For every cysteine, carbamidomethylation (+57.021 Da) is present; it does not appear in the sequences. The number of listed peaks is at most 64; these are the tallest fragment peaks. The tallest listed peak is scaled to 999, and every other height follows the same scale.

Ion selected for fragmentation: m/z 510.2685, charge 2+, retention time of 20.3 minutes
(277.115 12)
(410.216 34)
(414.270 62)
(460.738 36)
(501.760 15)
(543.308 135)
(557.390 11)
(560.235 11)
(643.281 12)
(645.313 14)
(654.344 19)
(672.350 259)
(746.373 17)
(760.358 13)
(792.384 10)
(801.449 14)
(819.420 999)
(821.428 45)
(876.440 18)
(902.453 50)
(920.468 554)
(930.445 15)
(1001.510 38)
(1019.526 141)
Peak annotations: {"y4+": 414.270, "y5+": 543.308, "y6+": 672.350, "y7+": 819.420, "y7++": 410.216, "y8+": 920.468, "y8++": 460.738, "b7+": 760.358, "y6-H2O+": 654.344, "y8-H2O+": 902.453, "precursor-NH3++": 501.760, "internal-FE": 277.115}
Best candidate: VTFEEGPIK, 99%
Modifications: none
Elemental formula: C47H74N10O15
Theoretical neutral mass: 1018.5335 Da
Matched intensity: 86%
Bonds covered: 6 of 8
Protein: 60S ribosomal protein L13 (PDIGIT_LOCUS13553, A0A9W4USL6)
Species: Periconia digitata
Observed mass: 1018.522 Da
Residues whose order the peaks leave open: G6-P7, I8-K9

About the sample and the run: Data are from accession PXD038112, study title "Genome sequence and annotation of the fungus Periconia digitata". organism=Periconia digitata. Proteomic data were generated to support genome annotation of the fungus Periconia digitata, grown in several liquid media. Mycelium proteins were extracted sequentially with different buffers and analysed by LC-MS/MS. Conditions of this sample: strain: Y3 (CNCM I-4278); material: mycelium. The protease used was trypsin. Note that the instrument was timsTOF Pro.